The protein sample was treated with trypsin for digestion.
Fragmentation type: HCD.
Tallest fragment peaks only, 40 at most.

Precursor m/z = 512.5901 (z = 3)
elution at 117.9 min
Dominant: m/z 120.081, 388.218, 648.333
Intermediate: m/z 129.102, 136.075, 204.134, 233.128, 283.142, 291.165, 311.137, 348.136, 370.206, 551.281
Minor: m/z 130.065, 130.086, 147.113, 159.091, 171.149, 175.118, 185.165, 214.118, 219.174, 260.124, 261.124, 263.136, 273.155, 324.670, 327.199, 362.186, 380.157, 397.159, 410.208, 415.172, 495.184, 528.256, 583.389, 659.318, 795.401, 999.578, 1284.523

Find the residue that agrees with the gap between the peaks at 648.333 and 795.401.
A difference of 147.068 is observed; it matches phenylalanine (F), residue mass 147.068.

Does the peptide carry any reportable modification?
Modifications to report: none.

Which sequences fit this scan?
FYVLSMFPYPSGK - near certain

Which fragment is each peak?
- y1, 147.113
- y2, 204.134
- y3, 291.165
- y4, 388.218
- y5, 551.281
- y6, 648.333
- y6^2, 324.670
- y7, 795.401
- b2, 311.137
- b3, 410.208
- y1-H2O, 129.102
- y1-NH3, 130.086
- y3-H2O, 273.155
- y4-H2O, 370.206
- a2, 283.142
- int PY-CO, 233.128
- int PY, 261.124
- int YV, 263.136
- Imm-F, 120.081
- Imm-Y, 136.075

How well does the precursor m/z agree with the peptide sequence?
Error in ppm: -3.0 (calculated m/z 512.5916).

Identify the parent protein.
Leucine--tRNA ligase, mitochondrial (LARS2, Q15031), residues 84 to 96.